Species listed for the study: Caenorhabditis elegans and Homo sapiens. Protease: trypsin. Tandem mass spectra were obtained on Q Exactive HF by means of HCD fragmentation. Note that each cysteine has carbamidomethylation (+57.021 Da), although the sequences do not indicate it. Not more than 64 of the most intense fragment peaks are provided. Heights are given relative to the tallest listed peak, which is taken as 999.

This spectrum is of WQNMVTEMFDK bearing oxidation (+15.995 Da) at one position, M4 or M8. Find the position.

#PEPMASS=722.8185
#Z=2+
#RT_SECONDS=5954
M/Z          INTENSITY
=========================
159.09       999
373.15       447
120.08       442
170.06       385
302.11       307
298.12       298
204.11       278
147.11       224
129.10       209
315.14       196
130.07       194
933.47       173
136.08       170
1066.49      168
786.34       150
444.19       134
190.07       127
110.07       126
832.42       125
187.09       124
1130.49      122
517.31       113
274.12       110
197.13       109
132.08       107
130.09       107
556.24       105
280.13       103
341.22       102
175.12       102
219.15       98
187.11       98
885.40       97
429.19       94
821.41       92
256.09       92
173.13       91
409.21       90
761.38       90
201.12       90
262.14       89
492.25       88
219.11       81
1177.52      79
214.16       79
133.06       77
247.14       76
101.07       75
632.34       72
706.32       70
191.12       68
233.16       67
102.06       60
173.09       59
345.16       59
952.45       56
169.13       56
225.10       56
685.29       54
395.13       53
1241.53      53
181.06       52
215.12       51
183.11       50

The residue carrying it is M8: WQNMVTEM(+15.99)FDK. For y4 at 556.24, y6 at 786.34 and y7 at 885.40, M8 gives a match and placement on M4 gives none.

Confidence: 99%
What each peak is:
m/z 101.07: immonium Q
m/z 102.06: immonium E
m/z 120.08: immonium F
m/z 129.10: y1-H2O
m/z 130.09: y1-NH3
m/z 147.11: y1
m/z 159.09: immonium W
m/z 262.14: y2
m/z 298.12: b2-NH3
m/z 315.14: b2
m/z 345.16: internal NMV
m/z 409.21: y3
m/z 429.19: b3
m/z 492.25: y4-CH4SO
m/z 556.24: y4
m/z 685.29: y5
m/z 786.34: y6
m/z 821.41: y7-CH4SO
m/z 885.40: y7
m/z 952.45: y8-CH4SO
m/z 1066.49: y9-CH4SO
m/z 1130.49: y9
m/z 1241.53: y10-NH3